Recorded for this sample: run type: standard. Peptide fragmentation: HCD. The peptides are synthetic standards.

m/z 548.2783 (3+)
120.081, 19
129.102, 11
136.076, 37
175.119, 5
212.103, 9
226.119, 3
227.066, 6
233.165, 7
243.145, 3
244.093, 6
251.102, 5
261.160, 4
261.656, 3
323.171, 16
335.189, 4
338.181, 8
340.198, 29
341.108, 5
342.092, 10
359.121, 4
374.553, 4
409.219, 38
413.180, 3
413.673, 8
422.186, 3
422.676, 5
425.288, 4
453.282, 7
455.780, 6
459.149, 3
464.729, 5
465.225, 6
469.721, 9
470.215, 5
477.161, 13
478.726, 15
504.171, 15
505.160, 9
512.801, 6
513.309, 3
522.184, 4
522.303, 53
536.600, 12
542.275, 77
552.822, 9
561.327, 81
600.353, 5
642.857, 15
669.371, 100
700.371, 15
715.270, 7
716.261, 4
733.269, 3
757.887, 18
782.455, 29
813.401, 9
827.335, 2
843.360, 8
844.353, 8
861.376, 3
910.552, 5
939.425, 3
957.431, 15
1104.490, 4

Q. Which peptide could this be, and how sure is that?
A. QDDYPNKIFLAYR
How sure: high

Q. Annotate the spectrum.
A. 669.371 is y(5) | 561.327 is y(9)^2 | 542.275 is prec-H2O^3 | 522.303 is y(4) | 409.219 is y(3) | 136.076 is Imm-Y | 782.455 is y(6) | 340.198 is int(PNK) | 120.081 is Imm-F | 757.887 is y(12)^2 | 642.857 is y(10)^2 | 957.431 is b(8)-NH3 | 700.371 is y(11)^2 | 478.726 is b(8)-H2O^2 | 504.171 is b(4)-H2O | 342.092 is b(3)-NH3 | 505.160 is b(4)-NH3 | 212.103 is int(PN) | 338.181 is y(2) | 844.353 is b(7)-NH3 | 843.360 is b(7)-H2O | 233.165 is int(IF-CO) | 715.270 is b(6)-H2O | 453.282 is int(PNKI) | 512.801 is y(8)^2 | 244.093 is b(2) | 227.066 is b(2)-NH3 | 455.780 is y(7)^2 | 422.676 is b(7)-NH3^2 | 600.353 is int(PNKIF) | 175.119 is y(1) | 910.552 is y(7) | 341.108 is b(3)-H2O | 1104.490 is b(9)-NH3 | 261.160 is int(IF) | 522.184 is b(4) | 359.121 is b(3) | 335.189 is y(5)^2 | 861.376 is b(7) | 261.656 is y(4)^2 | 422.186 is b(7)-H2O^2 | 243.145 is int(NK)

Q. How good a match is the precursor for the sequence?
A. Computed m/z 548.2790, giving -1.2 ppm error.

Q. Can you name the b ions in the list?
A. b2, b3, b4 and b7.